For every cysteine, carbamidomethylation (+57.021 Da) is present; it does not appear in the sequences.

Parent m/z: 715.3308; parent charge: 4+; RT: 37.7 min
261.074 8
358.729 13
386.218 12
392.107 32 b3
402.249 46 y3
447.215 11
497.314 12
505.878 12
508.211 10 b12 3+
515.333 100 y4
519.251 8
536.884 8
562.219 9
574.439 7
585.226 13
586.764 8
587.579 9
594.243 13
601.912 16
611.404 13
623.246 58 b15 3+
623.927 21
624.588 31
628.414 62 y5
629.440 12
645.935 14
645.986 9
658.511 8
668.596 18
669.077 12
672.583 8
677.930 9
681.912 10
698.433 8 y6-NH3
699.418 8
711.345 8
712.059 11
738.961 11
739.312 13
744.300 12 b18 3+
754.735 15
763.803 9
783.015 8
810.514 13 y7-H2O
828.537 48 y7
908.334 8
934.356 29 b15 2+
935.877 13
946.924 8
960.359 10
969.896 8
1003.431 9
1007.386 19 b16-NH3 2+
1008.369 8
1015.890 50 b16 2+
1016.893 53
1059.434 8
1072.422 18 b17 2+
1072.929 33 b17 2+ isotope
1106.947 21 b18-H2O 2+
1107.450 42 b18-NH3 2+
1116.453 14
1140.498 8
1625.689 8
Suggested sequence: CCAKPESERM[Oxidation]PCTEDYLSLILNR - very likely
Chemical formula: C117H192N34O41S4 | Monoisotopic mass: 2857.2867 Da | Mass error: +2.6 ppm | Intensity explained: 52% | Cleavages seen: 8 of 22 | Precursor neutral mass: 2857.294 Da

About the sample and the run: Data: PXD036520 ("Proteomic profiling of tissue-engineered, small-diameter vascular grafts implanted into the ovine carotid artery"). This sample is of Ovis aries origin. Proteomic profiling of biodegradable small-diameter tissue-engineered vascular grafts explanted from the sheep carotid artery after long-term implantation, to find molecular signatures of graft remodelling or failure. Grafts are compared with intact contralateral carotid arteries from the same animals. Digestion was done with trypsin. Note that the instrument was timsTOF Pro.